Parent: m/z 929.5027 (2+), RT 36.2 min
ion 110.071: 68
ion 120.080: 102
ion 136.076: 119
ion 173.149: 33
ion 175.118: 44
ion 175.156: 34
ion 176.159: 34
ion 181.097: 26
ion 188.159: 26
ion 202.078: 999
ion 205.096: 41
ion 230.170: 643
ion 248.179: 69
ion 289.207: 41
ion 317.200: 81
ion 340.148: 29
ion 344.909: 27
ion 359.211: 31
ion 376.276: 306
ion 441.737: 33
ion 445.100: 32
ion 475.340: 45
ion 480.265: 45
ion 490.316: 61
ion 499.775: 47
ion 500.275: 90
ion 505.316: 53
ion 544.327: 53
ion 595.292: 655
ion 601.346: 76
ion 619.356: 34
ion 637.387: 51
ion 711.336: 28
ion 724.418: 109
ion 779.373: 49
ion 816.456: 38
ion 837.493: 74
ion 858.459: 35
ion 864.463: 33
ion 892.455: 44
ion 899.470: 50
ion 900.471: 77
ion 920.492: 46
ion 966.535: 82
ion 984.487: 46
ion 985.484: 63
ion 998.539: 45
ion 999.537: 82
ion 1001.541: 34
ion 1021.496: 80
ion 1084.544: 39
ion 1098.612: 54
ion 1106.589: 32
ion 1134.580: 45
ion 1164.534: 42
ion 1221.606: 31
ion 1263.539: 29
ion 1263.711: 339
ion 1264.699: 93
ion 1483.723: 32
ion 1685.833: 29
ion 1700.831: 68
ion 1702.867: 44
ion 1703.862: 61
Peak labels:
| m/z | ion |
|---|---|
| 376.276 | y1+ |
| 490.316 | y2+ |
| 637.387 | y3+ |
| 724.418 | y4+ |
| 837.493 | y5+ |
| 966.535 | y6+ |
| 1263.711 | y9+ |
| 317.200 | b1+ |
| 480.265 | b2+ |
| 595.292 | b3+ |
| 779.373 | b5+ |
| 892.455 | b6+ |
| 1021.496 | b7+ |
| 1134.580 | b8+ |
| 1221.606 | b9+ |
| 289.207 | a1+ |
| 864.463 | a6+ |
| 1106.589 | a8+ |
| 920.492 | p-H2O++ |
| 120.080 | imm(F) |
| 136.076 | imm(Y) |
| 230.170 | intact tag |
Candidate peptides:
1. [+229.1629]-SYDPSIELSFNK[+229.1629], 99%
Modifications: a TMT 6/10/11-plex tag on the N-terminus and a TMT 6/10/11-plex tag on K12
Precursor error: -0.9 ppm
Backbone bonds with an ion: 10 of 11
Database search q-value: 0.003
Precursor neutral mass: 1856.991 Da
Order taken from the database: P4-S5

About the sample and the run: Sample: Chryseobacterium sp. P567. Sample conditions: strain: WX1; material: cells; time: 24 h; medium: doxycycline degradation medium. Enzyme used for proteolysis: trypsin. Acquisition: HCD on Orbitrap Exploris 480.